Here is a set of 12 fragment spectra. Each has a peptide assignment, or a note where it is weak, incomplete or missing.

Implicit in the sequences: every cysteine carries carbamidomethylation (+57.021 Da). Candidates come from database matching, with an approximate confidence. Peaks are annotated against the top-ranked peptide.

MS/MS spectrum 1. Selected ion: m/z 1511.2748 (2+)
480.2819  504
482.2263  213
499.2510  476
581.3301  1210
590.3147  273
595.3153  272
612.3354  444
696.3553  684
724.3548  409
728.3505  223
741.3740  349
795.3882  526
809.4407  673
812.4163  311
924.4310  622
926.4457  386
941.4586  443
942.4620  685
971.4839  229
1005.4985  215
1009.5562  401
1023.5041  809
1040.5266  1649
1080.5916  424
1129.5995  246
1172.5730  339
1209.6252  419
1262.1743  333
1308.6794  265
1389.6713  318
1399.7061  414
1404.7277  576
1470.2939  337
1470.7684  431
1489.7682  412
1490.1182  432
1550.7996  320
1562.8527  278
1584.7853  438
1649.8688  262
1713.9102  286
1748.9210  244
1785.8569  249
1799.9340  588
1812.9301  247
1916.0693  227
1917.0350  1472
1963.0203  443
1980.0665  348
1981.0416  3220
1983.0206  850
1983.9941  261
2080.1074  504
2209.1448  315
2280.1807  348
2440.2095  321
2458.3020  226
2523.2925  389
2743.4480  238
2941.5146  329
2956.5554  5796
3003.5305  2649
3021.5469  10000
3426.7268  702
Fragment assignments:
480.2819	y4
581.3301	y5 +T
696.3553	y6 +D
809.4407	y7 +L
1009.5562	y9 +SI
1080.5916	y10 +A
1584.7853	y14
499.2510	b5
612.3354	b6 +I
741.3740	b7 +E
812.4163	b8 +A
941.4586	b9 +E
1040.5266	b10 +V
1550.7996	b15
1963.0203	y18-NH3
482.2263	b5-NH3
724.3548	b7-NH3
795.3882	b8-NH3
924.4310	b9-NH3
1023.5041	b10-NH3
1399.7061	b26-H2O++
942.4620	b9 M+1
Peptide matches:
- NVGLDIEAEVPAVKDM[+15.9949]LEASILDTYLGK at M+2, probability 0.90
Molecular formula: C133H219N31O46S

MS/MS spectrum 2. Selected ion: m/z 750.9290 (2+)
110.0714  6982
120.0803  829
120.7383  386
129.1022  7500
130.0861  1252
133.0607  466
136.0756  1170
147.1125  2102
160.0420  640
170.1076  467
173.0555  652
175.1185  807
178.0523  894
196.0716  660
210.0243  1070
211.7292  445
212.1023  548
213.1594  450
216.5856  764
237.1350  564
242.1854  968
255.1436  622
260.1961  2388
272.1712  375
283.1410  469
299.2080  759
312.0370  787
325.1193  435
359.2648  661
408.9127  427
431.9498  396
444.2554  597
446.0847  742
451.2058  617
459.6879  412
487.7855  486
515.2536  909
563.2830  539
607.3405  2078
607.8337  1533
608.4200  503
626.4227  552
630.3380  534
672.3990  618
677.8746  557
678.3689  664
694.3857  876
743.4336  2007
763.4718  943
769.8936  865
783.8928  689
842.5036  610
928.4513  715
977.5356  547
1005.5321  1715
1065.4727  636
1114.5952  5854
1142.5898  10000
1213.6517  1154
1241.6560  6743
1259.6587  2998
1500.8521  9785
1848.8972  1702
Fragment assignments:
147.1125	y1 +K
260.1961	y2 +I
359.2648	y3 +V
1259.6587	y12
630.3380	y12++
694.3857	y13++ +K
242.1854	b2 +LK
299.2080	b3 +G
1005.5321	b10
1142.5898	b11 +H
1241.6560	b12 +V
677.8746	b13++ +I
129.1022	y1-H2O
130.0861	y1-NH3
563.2830	b11-NH3++
977.5356	a10
1114.5952	a11
1500.8521	prec
213.1594	internal-VI
237.1350	internal-HV
110.0714	H immonium
Peptide matches:
- LKGSGNLEAIHVIK, carrying a sodium ion in place of a proton (+21.982 Da) at an undetermined site, probability 0.90

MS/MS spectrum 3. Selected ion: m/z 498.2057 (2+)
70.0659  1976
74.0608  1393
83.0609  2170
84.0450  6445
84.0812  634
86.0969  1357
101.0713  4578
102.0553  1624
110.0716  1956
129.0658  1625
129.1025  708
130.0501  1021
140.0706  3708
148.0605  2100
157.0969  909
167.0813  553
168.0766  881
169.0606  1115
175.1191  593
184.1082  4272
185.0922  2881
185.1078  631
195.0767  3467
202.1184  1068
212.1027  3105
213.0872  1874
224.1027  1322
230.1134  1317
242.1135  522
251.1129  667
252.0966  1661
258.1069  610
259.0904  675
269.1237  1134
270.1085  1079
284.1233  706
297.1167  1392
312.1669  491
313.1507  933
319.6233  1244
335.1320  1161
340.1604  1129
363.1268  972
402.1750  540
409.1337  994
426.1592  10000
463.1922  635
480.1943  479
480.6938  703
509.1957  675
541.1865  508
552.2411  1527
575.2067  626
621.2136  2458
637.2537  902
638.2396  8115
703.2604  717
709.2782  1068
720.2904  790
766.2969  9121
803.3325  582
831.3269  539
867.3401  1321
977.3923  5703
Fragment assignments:
148.0605	y1 +E
541.1865	y5
638.2396	y6 +P
709.2782	y7 +A
766.2969	y8 +G
867.3401	y9 +T
230.1134	b2 +QT
720.2904	b8
130.0501	y1-H2O
258.1069	y2-H2O
259.0904	y2-NH3
621.2136	y6-NH3
212.1027	b2-H2O
213.0872	b2-NH3
269.1237	b3-H2O
270.1085	b3-NH3
340.1604	b4-H2O
575.2067	b6-NH3
703.2604	b8-NH3
831.3269	b9-NH3
101.0713	a1
202.1184	a2
363.1268	internal-GAPD[+21.9819]
70.0659	P immonium
74.0608	T immonium
84.0450	E-H2O immonium
102.0553	E immonium
Peptide matches:
- QTGAPDAGQE with a sodium ion in place of a proton (+21.982 Da) (unlocalised), probability 0.90

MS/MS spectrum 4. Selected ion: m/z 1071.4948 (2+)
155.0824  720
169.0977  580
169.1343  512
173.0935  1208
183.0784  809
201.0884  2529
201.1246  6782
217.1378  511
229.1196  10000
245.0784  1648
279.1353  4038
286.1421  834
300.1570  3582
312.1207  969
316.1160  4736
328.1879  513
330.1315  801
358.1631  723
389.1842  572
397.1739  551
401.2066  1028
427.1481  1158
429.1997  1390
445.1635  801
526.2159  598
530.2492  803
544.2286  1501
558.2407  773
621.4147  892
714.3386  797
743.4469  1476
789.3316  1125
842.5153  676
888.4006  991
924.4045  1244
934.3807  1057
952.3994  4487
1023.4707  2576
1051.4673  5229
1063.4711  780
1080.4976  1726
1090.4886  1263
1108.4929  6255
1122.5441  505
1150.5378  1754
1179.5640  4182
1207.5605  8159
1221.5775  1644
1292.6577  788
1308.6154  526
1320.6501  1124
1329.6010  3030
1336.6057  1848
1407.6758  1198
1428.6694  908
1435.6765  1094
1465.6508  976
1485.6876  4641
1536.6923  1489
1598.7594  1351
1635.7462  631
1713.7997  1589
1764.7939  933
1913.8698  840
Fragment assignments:
279.1353	y2 +YP
229.1196	b2 +VE
300.1570	b3 +A
429.1997	b4 +E
544.2286	b5 +D
714.3386	b7 +LG
1465.6508	y12-H2O
526.2159	b5-H2O
201.1246	a2
401.2066	a4
286.1421	internal-DLG
312.1207	internal-EAE-H2O
316.1160	internal-AED
330.1315	internal-EAE
358.1631	internal-EDL
Peptide matches:
- VEAEDLGVYYCLQGTYYP at M+2, probability 0.75
- other, probability 0.25

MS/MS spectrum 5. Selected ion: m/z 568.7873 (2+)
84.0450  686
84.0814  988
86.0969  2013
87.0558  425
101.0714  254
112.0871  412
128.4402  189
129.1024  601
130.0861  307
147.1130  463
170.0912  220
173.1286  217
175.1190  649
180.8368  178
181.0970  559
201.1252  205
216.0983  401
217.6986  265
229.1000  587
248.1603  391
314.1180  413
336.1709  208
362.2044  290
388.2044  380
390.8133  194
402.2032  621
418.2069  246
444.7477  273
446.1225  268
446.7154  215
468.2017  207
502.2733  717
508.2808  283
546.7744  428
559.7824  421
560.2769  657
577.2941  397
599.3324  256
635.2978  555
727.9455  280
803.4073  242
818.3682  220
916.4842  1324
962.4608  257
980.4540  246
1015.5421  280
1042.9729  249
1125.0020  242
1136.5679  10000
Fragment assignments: none made
Peptide matches: not identified

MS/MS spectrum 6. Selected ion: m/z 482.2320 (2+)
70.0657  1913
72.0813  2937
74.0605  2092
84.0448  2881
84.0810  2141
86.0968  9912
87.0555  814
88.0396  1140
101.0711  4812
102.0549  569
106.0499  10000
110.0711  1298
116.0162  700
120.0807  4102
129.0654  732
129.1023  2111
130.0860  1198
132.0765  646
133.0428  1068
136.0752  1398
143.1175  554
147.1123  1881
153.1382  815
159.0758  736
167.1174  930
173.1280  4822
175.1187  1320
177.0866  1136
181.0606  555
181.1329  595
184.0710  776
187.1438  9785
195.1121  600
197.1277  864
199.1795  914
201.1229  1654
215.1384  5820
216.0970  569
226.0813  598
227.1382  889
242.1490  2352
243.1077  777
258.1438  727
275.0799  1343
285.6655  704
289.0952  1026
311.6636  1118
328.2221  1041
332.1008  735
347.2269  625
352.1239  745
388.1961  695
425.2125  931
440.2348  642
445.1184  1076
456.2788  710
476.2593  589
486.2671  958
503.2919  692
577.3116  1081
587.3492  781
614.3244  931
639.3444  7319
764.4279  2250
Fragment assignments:
106.0499	y1 +S
177.0866	y2 +A
215.1384	b2 +TL
328.2221	b3 +I
456.2788	b4 +Q
88.0396	y1-H2O
159.0758	y2-H2O
216.0970	y3-H2O
197.1277	b2-H2O
74.0605	a1
187.1438	a2
289.0952	internal-CGA
332.1008	internal-NCG
84.0448	Q-NH3 immonium
86.0968	L/I immonium
87.0555	N immonium
101.0711	Q immonium
133.0428	C(cam) immonium
Peptide matches:
- TLIQNCGAS, probability 0.98
Molecular formula: C38H66N12O15S
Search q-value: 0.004

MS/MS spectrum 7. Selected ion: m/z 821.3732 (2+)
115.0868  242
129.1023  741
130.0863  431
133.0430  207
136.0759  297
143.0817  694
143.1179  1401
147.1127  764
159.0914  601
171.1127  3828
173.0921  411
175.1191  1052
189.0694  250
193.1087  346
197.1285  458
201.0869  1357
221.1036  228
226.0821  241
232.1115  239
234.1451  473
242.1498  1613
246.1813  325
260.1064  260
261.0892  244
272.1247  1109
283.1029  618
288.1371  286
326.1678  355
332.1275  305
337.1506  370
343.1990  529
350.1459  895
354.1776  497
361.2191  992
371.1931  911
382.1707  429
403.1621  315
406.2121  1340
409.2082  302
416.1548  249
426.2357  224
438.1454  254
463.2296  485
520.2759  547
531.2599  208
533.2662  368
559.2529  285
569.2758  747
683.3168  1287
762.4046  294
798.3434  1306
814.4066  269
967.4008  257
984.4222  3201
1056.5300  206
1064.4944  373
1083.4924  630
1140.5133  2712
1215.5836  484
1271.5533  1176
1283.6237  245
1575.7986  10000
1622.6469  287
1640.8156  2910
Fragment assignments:
147.1127	y1 +K
246.1813	y2 +V
406.2121	y3 +C
569.2758	y4 +Y
683.3168	y5 +N
798.3434	y6 +D
984.4222	y7 +W
1083.4924	y8 +V
1140.5133	y9 +G
1271.5533	y10 +M
171.1127	b2 +VA
242.1498	b3 +A
371.1931	b4 +E
559.2529	b6 +MG
129.1023	y1-H2O
130.0863	y1-NH3
967.4008	y7-NH3
143.1179	a2
343.1990	a4
531.2599	a6
115.0868	internal-AA-CO
143.0817	internal-AA
173.0921	internal-AE-CO
189.0694	internal-MG
201.0869	internal-AE
232.1115	internal-CV-CO
260.1064	internal-CV
261.0892	internal-EM
272.1247	internal-AAE
288.1371	internal-MGV
332.1275	internal-AEM
403.1621	internal-AAEM
416.1548	internal-WDN
438.1454	internal-NYC
133.0430	C(cam) immonium
136.0759	Y immonium
159.0914	W immonium
Peptide matches:
- VAAEMGVWDNYCVK, probability 0.99
Molecular formula: C72H108N18O22S2
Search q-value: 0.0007

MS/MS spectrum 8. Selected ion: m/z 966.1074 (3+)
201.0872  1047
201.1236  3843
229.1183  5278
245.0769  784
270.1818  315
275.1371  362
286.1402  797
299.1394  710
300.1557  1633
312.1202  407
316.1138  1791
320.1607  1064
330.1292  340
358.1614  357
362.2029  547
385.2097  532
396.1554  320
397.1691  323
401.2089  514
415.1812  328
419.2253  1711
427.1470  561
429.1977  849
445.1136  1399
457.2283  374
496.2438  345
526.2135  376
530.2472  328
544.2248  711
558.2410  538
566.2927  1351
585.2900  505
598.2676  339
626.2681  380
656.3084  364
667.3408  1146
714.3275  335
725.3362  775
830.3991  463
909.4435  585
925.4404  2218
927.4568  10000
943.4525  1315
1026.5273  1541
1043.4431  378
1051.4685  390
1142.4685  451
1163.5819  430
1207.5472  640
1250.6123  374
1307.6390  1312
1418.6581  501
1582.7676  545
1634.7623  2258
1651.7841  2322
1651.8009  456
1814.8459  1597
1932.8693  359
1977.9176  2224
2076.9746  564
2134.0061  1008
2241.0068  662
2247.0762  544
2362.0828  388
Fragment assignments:
362.2029	y4
419.2253	y5 +G
566.2927	y6 +F
667.3408	y7 +T
830.3991	y8 +Y
927.4568	y9 +P
1026.5273	y10 +V
1163.5819	y11 +H
1250.6123	y12 +S
1307.6390	y13 +G
1582.7676	y15 +FQ
229.1183	b2 +VE
300.1557	b3 +A
429.1977	b4 +E
544.2248	b5 +D
714.3275	b7 +LG
275.1371	y6-NH3++
909.4435	y9-H2O
1418.6581	y14-NH3
526.2135	b5-H2O
201.1236	a2
201.0872	internal-EA
245.0769	internal-ED
286.1402	internal-DLG
312.1202	internal-EAE-H2O
316.1138	internal-AED
330.1292	internal-EAE
358.1614	internal-EDL
415.1812	internal-EDLG
Peptide matches:
- VEAEDLGIYYCFQGSHVPYTFGGGTK at M+1, probability 0.35
- VEAEDLGIYYCFQ[+0.9840]GSHVPYTFGGGTK, probability 0.25
- other, probability 0.40
The 1 Da shift has two readings: isotope or deamidation.

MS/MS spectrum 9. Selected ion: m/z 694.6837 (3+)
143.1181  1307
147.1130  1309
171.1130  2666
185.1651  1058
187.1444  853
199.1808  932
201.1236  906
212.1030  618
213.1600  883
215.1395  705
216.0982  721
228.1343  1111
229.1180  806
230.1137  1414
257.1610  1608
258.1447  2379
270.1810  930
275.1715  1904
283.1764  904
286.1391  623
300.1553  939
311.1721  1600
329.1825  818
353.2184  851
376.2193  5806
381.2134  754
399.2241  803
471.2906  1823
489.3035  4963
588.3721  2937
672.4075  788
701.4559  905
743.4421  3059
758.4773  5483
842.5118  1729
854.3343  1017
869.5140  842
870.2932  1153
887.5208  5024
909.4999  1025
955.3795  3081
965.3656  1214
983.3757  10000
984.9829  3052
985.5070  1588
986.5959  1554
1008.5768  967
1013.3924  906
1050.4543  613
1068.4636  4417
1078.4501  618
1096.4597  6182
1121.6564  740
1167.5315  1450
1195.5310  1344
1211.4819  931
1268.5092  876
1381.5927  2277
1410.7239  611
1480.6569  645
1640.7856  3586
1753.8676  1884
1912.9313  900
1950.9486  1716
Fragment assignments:
147.1130	y1 +K
275.1715	y2 +Q
376.2193	y3 +T
489.3035	y4 +L
588.3721	y5 +V
701.4559	y6 +L
758.4773	y7 +G
887.5208	y8 +E
986.5959	y9 +V
1410.7239	y12 +CE[+21.9819]L
1640.7856	y14 +DD
1753.8676	y15 +I
984.9829	y18++ +GGT
171.1130	b2 +LG
228.1343	b3 +G
329.1825	b4 +T
983.3757	b9
1096.4597	b10 +L
1195.5310	b11 +V
1381.5927	b13 +EG
257.1610	y2-H2O
258.1447	y2-NH3
471.2906	y4-H2O
869.5140	y8-H2O
1950.9486	y18-H2O
311.1721	b4-H2O
965.3656	b9-H2O
1078.4501	b10-H2O
143.1181	a2
955.3795	a9
1068.4636	a10
1167.5315	a11
185.1651	internal-LV-CO
187.1444	internal-TI-CO
201.1236	internal-ID-CO
212.1030	internal-TQ-H2O
213.1600	internal-LV
215.1395	internal-TI
216.0982	internal-GGT
229.1180	internal-ID
230.1137	internal-TQ
270.1810	internal-GLV
286.1391	internal-VEG
300.1553	internal-EGL
399.2241	internal-LVEG
Peptide matches:
- LGGTIDDCELVEGLVLTQK with a sodium ion in place of a proton (+21.982 Da) (unlocalised), probability 0.90

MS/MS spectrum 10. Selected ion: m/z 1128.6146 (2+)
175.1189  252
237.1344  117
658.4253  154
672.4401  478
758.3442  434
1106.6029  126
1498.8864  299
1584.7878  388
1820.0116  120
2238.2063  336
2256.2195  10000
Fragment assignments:
175.1189	y1 +R
672.4401	y6
1498.8864	y14
237.1344	b2 +VH
758.3442	b7
1584.7878	b15
2256.2195	prec
Peptide matches:
- VHAELADVLTEAVVDSILAIR + a sodium ion in place of a proton (+21.982 Da) (site open), probability 0.40
- other, probability 0.60

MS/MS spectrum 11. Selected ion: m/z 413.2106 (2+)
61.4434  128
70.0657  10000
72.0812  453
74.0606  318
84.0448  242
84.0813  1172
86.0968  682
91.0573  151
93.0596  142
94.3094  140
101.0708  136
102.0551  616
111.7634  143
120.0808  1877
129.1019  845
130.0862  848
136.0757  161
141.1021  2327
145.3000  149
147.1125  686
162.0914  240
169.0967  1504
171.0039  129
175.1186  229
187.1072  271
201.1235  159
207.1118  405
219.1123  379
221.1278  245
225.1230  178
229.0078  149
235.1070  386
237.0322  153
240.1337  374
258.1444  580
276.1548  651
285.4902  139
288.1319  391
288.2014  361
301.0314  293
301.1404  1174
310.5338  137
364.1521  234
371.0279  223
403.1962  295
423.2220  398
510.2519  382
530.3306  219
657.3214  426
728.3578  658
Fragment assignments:
147.1125	y1 +K
276.1548	y2 +E
423.2220	y3 +F
510.2519	y4 +S
657.3214	y5 +F
728.3578	y6 +A
169.0967	b2 +PA
403.1962	b4 +FS
129.1019	y1-H2O
130.0862	y1-NH3
258.1444	y2-H2O
141.1021	a2
207.1118	internal-FS-CO
219.1123	internal-AF
235.1070	internal-FS
70.0657	P immonium
84.0448	E-H2O immonium
84.0813	K-NH3 immonium
102.0551	E immonium
120.0808	F immonium
Peptide matches:
- PAFSFEK, probability 0.99
Molecular formula: C40H56N8O11
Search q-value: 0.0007

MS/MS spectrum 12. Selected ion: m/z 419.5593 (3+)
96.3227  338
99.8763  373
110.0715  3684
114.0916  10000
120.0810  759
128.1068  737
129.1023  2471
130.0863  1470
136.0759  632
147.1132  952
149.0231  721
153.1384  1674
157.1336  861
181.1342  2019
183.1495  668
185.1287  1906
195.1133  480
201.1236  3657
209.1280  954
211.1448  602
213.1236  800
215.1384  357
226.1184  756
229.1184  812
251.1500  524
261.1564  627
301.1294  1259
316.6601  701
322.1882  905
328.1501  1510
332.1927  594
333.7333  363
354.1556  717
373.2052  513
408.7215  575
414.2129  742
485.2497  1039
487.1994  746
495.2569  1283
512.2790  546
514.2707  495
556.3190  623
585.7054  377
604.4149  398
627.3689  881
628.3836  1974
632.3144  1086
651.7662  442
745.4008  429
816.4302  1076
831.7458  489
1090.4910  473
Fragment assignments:
147.1132	y1 +K
261.1564	y2 +N
332.1927	y3 +A
495.2569	y4 +Y
632.3144	y5 +H
316.6601	y5++
745.4008	y6 +L
373.2052	y6++
816.4302	y7 +A
408.7215	y7++
213.1236	b2 +[+42.0106]-VA
328.1501	b3 +D
129.1023	y1-H2O
130.0863	y1-NH3
514.2707	y9-NH3++
195.1133	b2-H2O
114.0916	a1
185.1287	a2
201.1236	internal-DI-CO
229.1184	internal-DI
251.1500	internal-LH
301.1294	internal-HY
322.1882	internal-ALH
414.2129	internal-LHY
485.2497	internal-ALHY
110.0715	H immonium
136.0759	Y immonium
Peptide matches:
- [+42.0106]-VADIALHYANK, probability 0.85
- other, probability 0.15
Molecular formula: C57H89N15O17
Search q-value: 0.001

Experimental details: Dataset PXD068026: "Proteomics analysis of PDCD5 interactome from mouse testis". Sample from Mus musculus. The study identifies proteins that interact with PDCD5 in mouse testis. PDCD5 was immunoprecipitated from wild type mouse testis and the co-purified proteins were identified by LC-MS/MS. The digest was prepared with trypsin. Instrument for these spectra: Q Exactive Plus. The peak lists were processed by MaxQuant, which moves fragments of known charge to their 1+ m/z.